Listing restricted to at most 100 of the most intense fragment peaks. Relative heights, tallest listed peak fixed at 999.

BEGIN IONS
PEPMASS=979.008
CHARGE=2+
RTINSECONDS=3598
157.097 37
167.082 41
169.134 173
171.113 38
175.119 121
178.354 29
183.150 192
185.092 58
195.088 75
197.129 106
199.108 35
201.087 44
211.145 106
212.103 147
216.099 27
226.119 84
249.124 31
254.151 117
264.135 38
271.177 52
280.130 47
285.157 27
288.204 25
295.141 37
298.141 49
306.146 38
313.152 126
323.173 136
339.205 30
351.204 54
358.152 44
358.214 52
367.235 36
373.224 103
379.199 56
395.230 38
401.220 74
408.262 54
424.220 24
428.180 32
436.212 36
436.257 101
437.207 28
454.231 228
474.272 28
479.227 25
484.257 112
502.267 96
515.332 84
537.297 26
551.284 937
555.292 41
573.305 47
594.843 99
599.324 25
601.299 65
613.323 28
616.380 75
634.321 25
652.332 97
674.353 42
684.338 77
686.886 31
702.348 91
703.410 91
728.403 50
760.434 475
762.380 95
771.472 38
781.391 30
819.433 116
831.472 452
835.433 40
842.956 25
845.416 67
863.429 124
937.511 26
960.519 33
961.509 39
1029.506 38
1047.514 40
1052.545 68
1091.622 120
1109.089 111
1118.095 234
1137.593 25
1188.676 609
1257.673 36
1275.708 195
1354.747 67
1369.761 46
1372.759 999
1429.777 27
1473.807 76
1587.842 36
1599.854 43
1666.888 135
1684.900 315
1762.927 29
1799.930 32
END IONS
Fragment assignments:
175.119 → y1 +R
771.472 → y7
1369.761 → y13
1599.854 → y15 +TE
1762.927 → y16 +Y
195.088 → b2 +GH
358.152 → b3 +Y
Best candidate: GHYTEGAELIDAVLDVVR - very likely
Formula: C86H137N23O29 | Matched intensity: 4% | Neutral mass: 1956.001 Da | Residues whose order the peaks leave open: G1-H2, T4-E5, G6-D11, A12-V17
Likely co-fragmented peptide: EAPVGFTPPQLDPNTPSPIFAGSTGGLLR [z=3] - b2 201.087, y2 288.204, b3 298.141, b5 454.231, y5 515.332, b6 601.299, y6 616.380, b7 702.348, y7 703.410, y8 760.434, y9 831.472, y11 1091.622, b11 1137.593, y12 1188.676, y13 1275.708, y14 1372.759, y15 1473.807, y16 1587.842, y17 1684.900, y18 1799.930

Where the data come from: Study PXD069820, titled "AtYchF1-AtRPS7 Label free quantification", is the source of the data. The sample was obtained from Arabidopsis thaliana. Label-free proteomics of Arabidopsis seedlings overexpressing AtYchF1 or AtRPS7 in their respective knockdown mutant backgrounds. Lines expressing interaction-deficient mutant forms are included to assess the functional significance of the YchF1–RPS7 interaction, with Columbia wild type as a control. Conditions of this sample: material: whole seedlings; time: 11 days old. Cleaved with trypsin. The spectra come from Orbitrap Fusion Lumos, and fragmentation was by HCD.